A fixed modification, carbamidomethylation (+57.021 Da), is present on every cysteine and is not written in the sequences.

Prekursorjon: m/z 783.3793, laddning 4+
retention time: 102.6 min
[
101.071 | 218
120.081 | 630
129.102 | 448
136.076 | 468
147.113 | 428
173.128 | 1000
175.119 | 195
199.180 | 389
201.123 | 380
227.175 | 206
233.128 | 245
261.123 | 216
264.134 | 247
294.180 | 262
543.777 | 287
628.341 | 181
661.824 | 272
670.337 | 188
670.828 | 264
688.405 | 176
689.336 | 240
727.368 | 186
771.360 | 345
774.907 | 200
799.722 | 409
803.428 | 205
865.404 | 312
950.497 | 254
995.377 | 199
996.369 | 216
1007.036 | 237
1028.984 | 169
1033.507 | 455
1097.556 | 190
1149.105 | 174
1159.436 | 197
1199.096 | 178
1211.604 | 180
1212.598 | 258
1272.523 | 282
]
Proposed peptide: SLSEGPYPYAPELGKPAN(deam)GDFGYRPAGYR
How sure: tentative, 50%
Precursor neutral mass: 3129.488 Da
Fragment assignments:
y1 175.119
y9 2+ 543.777
y14 2+ 771.360
y19 2+ 1033.507
y19 3+ 689.336
y22 2+ 1199.096
y22 3+ 799.722
b2 201.123
a2 173.128
imm. F 120.081
imm. Y 136.076

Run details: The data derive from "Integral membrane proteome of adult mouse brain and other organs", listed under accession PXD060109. The origin of the sample is Mus musculus. Membrane preparations extracted with 100 mM Na2CO3 pH 11, pellets solubilized in ComplexioLyte91, short SDS-PAGE, in-gel tryptic digestion; nanoLC C18 reversed-phase, LTQ Orbitrap XL (also Q Exactive HF-X), label-free quantification. Sample conditions: genotype: wild type; material: lung; extract: integral membrane fraction (carbonate-extracted); time: adult. The digestion used trypsin.